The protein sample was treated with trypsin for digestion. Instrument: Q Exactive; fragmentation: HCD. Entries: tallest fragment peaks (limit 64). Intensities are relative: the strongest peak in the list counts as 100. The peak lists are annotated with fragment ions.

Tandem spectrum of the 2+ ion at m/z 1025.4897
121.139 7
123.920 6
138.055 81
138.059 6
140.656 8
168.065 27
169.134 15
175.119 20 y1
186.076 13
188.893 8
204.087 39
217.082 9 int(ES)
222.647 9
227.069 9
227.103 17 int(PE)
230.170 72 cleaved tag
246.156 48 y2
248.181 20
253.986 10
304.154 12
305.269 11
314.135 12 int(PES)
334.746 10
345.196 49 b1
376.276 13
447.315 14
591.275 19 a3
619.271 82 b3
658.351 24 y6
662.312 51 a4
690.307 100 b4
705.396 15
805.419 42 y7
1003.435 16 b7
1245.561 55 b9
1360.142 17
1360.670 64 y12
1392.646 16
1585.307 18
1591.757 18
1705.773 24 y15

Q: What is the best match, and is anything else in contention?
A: (tmt)-DNC(cam)APESIEFPVSEAR [very strong]

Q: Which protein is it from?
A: Integrin beta-3 (ITGB3, P05106), residues 73 to 88.

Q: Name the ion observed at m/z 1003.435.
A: m/z 1003.435, ion b7, the first 7 residues (DNCAPES), charge 1+.

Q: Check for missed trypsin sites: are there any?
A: There are none.

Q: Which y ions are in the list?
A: y1, y2, y6, y7, y12 and y15.